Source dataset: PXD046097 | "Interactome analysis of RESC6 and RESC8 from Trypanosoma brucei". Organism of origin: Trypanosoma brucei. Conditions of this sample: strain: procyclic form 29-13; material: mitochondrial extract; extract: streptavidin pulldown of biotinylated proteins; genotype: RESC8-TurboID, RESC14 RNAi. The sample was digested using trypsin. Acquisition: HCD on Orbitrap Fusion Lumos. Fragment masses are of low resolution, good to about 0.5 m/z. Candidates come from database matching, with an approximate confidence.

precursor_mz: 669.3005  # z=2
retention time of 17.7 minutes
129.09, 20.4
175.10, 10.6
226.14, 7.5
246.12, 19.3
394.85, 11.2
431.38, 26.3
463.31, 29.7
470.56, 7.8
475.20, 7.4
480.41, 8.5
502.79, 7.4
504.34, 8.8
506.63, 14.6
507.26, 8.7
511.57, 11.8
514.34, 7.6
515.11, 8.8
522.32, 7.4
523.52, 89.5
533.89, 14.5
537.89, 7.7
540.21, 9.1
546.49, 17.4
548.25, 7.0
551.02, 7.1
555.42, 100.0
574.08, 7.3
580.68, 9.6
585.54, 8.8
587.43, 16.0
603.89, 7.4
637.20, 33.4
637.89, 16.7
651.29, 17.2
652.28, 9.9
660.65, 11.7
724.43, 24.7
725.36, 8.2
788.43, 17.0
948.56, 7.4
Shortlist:
  LDPSHHM(+15.99)EEAR - 0.99
Modifications: oxidation on M7
Calculated mass: 1336.5830 Da
Matched intensity: 38%
Bonds covered: 8 of 10
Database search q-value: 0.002
Precursor neutral mass: 1336.586 Da
Peak annotations:
129.09, 20.4 n/a
175.10, 10.6 y1+
226.14, 7.5 n/a
246.12, 19.3 y2+
394.85, 11.2 y6++
431.38, 26.3 n/a
463.31, 29.7 y7++
470.56, 7.8 n/a
475.20, 7.4 n/a
480.41, 8.5 n/a
502.79, 7.4 n/a
504.34, 8.8 y4+
506.63, 14.6 y8++
507.26, 8.7 n/a
511.57, 11.8 n/a
514.34, 7.6 n/a
515.11, 8.8 n/a
522.32, 7.4 a5+
523.52, 89.5 n/a
533.89, 14.5 n/a
537.89, 7.7 n/a
540.21, 9.1 n/a
546.49, 17.4 n/a
548.25, 7.0 n/a
551.02, 7.1 n/a
555.42, 100.0 y9++
574.08, 7.3 n/a
580.68, 9.6 n/a
585.54, 8.8 n/a
587.43, 16.0 n/a
603.89, 7.4 y10-H2O++
637.20, 33.4 n/a
637.89, 16.7 n/a
651.29, 17.2 y5+
652.28, 9.9 n/a
660.65, 11.7 prec-H2O++
724.43, 24.7 n/a
725.36, 8.2 n/a
788.43, 17.0 y6+
948.56, 7.4 n/a